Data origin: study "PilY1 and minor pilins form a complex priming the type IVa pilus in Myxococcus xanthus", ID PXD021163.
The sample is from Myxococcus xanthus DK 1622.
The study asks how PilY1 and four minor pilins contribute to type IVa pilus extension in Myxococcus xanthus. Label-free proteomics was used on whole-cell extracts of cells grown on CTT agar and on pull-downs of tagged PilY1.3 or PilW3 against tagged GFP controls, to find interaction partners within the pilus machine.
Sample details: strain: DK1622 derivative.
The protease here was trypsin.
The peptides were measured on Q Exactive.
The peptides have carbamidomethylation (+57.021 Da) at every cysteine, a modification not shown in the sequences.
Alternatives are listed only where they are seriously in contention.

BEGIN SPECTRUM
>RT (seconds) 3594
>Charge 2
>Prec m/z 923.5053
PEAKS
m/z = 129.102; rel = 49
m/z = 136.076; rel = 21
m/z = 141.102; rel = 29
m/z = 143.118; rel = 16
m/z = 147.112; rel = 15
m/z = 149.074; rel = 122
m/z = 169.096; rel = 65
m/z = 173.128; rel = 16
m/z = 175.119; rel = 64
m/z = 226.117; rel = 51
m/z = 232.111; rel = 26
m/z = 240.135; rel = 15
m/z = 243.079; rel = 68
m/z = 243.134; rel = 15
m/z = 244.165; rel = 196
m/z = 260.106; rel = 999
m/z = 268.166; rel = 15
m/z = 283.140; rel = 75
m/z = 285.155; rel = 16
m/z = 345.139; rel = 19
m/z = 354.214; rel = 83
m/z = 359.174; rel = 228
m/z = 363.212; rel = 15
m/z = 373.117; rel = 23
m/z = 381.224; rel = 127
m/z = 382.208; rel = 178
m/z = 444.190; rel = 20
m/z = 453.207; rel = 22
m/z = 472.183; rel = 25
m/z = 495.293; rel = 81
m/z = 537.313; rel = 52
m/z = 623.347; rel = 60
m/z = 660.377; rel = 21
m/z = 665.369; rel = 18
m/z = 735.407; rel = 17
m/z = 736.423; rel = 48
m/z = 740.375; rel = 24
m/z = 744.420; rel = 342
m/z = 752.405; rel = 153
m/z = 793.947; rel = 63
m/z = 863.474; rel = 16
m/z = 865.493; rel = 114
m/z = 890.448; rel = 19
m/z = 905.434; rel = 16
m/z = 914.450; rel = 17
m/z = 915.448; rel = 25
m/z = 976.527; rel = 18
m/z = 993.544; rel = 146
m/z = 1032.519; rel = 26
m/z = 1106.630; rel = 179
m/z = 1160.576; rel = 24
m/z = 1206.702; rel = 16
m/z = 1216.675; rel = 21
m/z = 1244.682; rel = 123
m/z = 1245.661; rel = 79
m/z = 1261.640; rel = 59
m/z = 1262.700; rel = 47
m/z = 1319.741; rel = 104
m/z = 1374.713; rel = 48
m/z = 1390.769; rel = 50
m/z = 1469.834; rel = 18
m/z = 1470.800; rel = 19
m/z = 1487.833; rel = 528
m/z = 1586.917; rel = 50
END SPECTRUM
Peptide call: MQVPAGGVIQLSQGVHPK
Probability: 0.99
Chemical formula: C81H136N24O23S | Calculated mass: 1844.9931 Da | Precursor mass error: +1.6 ppm | Intensity explained: 79% | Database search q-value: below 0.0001 | From protein: 4-oxalocrotonate decarboxylase (MXAN_0925, Q1DDT7) | Measured neutral mass: 1844.996 Da
Annotated peaks:
mz,ion
129.102,y1-H2O
141.102,internal PA-CO
147.112,y1
169.096,internal PA
226.117,internal PAG
232.111,a2
243.079,b2-NH3
244.165,y2
260.106,b2
268.166,internal VPA
283.140,internal PAGG
285.155,internal QGV
359.174,b3
363.212,y3-H2O
381.224,y3
382.208,internal PAGGV
495.293,internal PAGGVI
537.313,y5
623.347,y12-NH3++
660.377,y13++
665.369,y6
735.407,y15-H2O++
740.375,b8
744.420,y15++
752.405,y7
793.947,y16++
865.493,y8
976.527,y9-NH3
993.544,y9
1106.630,y10
1319.741,y13
1390.769,y14
1469.834,y15-H2O
1470.800,y15-NH3
1487.833,y15